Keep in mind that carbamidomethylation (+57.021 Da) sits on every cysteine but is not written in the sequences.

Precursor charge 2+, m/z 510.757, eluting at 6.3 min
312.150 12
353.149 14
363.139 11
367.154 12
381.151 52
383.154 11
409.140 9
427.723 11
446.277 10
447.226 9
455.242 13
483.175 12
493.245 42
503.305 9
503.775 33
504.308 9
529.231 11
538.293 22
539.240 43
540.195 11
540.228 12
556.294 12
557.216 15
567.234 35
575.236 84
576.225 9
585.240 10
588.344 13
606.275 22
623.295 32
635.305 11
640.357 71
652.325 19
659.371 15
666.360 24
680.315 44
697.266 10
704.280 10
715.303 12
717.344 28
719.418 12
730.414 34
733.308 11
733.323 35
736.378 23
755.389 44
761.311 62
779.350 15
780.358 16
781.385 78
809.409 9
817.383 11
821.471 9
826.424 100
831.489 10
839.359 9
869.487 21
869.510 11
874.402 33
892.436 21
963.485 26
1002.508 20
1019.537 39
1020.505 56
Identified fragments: [(363.139, "b4-H2O"), (381.151, "b4"), (446.277, "y3"), (503.305, "y4"), (557.216, "b6-H2O"), (575.236, "b6"), (640.357, "y5"), (733.323, "a7"), (755.389, "y6"), (761.311, "b7"), (809.409, "y7-NH3"), (826.424, "y7"), (874.402, "b8"), (963.485, "y8"), (1020.505, "p")]
Candidates, best first:
  GHADHGWLK (prob. 99%)
Modified residues: none
Theoretical neutral mass: 1019.4937 Da
Cleavages seen: 8 of 8
Precursor neutral mass: 1019.499 Da
Residues whose order the peaks leave open: none

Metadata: The sample was obtained from Adineta vaga. Sample details: material: whole animal soluble protein extract. Proteins were proteolysed with trypsin. MS instrument: timsTOF Pro.